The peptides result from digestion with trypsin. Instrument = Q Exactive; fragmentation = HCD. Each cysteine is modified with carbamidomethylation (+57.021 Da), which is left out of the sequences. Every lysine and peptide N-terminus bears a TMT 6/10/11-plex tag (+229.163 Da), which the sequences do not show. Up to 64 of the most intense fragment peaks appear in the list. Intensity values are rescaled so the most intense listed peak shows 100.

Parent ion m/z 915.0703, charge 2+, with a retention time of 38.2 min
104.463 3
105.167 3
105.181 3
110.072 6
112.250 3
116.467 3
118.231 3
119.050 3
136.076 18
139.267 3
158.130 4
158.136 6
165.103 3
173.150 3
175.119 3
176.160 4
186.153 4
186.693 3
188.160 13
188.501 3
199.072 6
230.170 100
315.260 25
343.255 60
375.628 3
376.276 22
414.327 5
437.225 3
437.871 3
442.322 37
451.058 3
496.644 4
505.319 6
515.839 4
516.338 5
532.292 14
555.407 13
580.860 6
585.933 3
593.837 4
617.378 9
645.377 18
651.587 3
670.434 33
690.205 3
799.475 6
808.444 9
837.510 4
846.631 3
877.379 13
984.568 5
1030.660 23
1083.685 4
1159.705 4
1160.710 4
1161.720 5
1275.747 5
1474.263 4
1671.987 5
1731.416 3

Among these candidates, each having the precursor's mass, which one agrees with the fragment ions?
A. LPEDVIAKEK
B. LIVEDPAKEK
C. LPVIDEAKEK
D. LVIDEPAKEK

Answer D: LVIDEPAKEK.

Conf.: 0.99
Fragment ions: tag ion = 230.170 | a1 = 315.260 | b1 = 343.255 | y1 = 376.276 | a2 = 414.327 | b2 = 442.322 | y2 = 505.319 | y5^2 = 515.839 | y5^2+i = 516.338 | b3 = 555.407 | b4 = 670.434 | b5 = 799.475 | y5 = 1030.660 | y6 = 1159.705 | y6+i = 1160.710 | y6+2i = 1161.720